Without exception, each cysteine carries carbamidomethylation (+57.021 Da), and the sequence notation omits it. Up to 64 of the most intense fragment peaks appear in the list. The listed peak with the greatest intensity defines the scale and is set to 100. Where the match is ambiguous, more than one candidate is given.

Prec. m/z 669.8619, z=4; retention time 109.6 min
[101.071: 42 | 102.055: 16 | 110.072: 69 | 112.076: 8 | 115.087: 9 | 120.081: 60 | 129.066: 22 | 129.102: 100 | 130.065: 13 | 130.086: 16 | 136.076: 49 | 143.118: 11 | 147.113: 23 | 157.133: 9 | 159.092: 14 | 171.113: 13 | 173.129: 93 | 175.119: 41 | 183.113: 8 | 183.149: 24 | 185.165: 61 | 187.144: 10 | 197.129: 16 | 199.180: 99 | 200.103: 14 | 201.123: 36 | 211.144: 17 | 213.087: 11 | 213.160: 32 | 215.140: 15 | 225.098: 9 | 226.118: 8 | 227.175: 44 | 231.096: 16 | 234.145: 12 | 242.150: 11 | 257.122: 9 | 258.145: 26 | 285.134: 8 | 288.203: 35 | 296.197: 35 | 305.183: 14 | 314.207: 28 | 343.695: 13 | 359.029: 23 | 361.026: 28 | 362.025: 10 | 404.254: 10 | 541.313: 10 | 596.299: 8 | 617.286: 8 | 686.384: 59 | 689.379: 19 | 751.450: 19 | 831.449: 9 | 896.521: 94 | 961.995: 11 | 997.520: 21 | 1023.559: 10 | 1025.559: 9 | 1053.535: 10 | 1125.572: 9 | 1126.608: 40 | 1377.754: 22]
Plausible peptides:
* LLSLGAQANFFHPEKGNTPLHVASK (99%)
Chemical formula: C122H190N34O34; Theoretical neutral mass: 2675.4184 Da; Intensity explained: 45%; Backbone bonds with an ion: 14 of 24; Protein: ARF GTPase-activating protein GIT2 (GIT2, Q14161); Residues: 152-176; Measured neutral mass: 2675.418 Da; Residues whose order the peaks leave open: G5-Q7, N9-F10, F11-H12, P13-K15, G16-T18, P19-L20
Explained peaks:
[101.071: 42 imm(Q) | 102.055: 16 imm(E) | 110.072: 69 imm(H) | 112.076: 8 none | 115.087: 9 none | 120.081: 60 imm(F) | 129.066: 22 none | 129.102: 100 y1-H2O | 130.065: 13 none | 130.086: 16 y1-NH3 | 136.076: 49 none | 143.118: 11 none | 147.113: 23 y1 | 157.133: 9 none | 159.092: 14 none | 171.113: 13 none | 173.129: 93 none | 175.119: 41 none | 183.113: 8 none | 183.149: 24 none | 185.165: 61 none | 187.144: 10 none | 197.129: 16 none | 199.180: 99 a2 | 200.103: 14 none | 201.123: 36 none | 211.144: 17 none | 213.087: 11 none | 213.160: 32 none | 215.140: 15 none | 225.098: 9 none | 226.118: 8 none | 227.175: 44 b2 | 231.096: 16 none | 234.145: 12 y2 | 242.150: 11 int LGA | 257.122: 9 none | 258.145: 26 int SLG | 285.134: 8 none | 288.203: 35 none | 296.197: 35 b3-H2O | 305.183: 14 y3 | 314.207: 28 b3 | 343.695: 13 none | 359.029: 23 none | 361.026: 28 none | 362.025: 10 none | 404.254: 10 y4 | 541.313: 10 y5 | 596.299: 8 none | 617.286: 8 none | 686.384: 59 none | 689.379: 19 y13²⁺ | 751.450: 19 y7 | 831.449: 9 y15²⁺ | 896.521: 94 none | 961.995: 11 y17²⁺ | 997.520: 21 y18²⁺ | 1023.559: 10 y10 | 1025.559: 9 none | 1053.535: 10 none | 1125.572: 9 y21²⁺ | 1126.608: 40 none | 1377.754: 22 y13]
Probably mixed in: VITEPIPVSDLR/2 at m/z 669.89, with y1 175.119, b2 213.160, y2 288.203, y6 686.384, y8 896.521, y9 1025.559, y10 1126.608

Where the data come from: The sample is from Homo sapiens. Experimental condition: material: peripheral blood mononuclear cells; treatment: inflammatory stimulation plus dexamethasone; extract: cytoplasmic proteins. The proteins underwent trypsin digestion. The data were collected using HCD fragmentation.